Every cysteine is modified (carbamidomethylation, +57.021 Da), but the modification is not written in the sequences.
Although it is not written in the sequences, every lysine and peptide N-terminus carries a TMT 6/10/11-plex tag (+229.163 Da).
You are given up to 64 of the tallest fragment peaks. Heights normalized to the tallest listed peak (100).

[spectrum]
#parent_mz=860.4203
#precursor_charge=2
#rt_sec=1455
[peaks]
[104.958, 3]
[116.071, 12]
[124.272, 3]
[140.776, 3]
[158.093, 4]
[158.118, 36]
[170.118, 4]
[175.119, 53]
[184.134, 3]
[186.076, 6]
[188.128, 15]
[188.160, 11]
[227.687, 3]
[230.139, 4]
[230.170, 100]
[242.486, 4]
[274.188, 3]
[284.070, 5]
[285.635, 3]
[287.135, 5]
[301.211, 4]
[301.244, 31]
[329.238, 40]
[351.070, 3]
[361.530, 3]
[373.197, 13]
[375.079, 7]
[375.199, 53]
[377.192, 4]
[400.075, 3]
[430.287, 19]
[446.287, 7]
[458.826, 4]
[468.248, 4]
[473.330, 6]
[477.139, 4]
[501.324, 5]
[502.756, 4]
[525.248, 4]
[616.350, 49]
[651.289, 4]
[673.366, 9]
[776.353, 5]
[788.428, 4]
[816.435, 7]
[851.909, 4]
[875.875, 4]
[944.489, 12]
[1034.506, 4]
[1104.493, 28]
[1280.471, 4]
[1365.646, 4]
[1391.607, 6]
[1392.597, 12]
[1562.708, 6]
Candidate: VTADGE[Methyl]QTGQDAER [very likely]
Modified residues: methylation on E6
Calculated mass: 1718.8274 Da
Mass error: -0.8 ppm
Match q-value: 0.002
Source protein: Laminin subunit alpha-2 (Lama2, Q60675)
Measured neutral mass: 1718.826 Da
Residues the ladder does not order: T8-D11, A12-E13
Peak identities: 158.093 y1-17, 175.119 y1, 230.170 whole tag, 287.135 y2-17, 301.244 a1, 329.238 b1, 375.199 y3, 430.287 b2, 473.330 a3, 501.324 b3, 616.350 b4, 673.366 b5, 776.353 y7, 816.435 b6, 851.909 p-17(2+), 944.489 b7, 1104.493 y10, 1391.607 y13

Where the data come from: This sample is of Mus musculus origin. Recorded for this sample: strain: C57BL/6 background; material: tibialis anterior muscle; health: mixed: healthy and Duchenne muscular dystrophy models; multiplexed genotypes: wild type, mdx, mdx52 (3 mice each); fraction: IEF fraction 13. Protease used: trypsin. Tandem mass spectra were obtained on Q Exactive by means of HCD fragmentation.